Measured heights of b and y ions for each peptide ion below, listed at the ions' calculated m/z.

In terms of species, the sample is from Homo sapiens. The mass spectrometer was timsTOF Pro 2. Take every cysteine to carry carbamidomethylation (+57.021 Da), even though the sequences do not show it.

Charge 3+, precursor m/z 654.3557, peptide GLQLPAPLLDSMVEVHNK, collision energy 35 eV
299.171 58 b3
398.215 42 y3
497.283 38 y4
586.292 73 y10 2+
691.361 100 y12 2+
775.406 75 y14 2+
831.948 60 y15 2+
943.467 75 y8
1058.494 64 y9
1381.714 34 y12

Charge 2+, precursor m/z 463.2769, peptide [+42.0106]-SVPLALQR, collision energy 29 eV
416.262 71 y3
439.255 49 b4
487.299 100 y4
600.383 34 y5
697.436 86 y6
796.504 46 y7

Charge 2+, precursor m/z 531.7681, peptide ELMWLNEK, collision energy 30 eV
390.198 76 y3
503.282 37 y4
689.362 63 y5
820.402 100 y6
916.423 42 b7
933.486 55 y7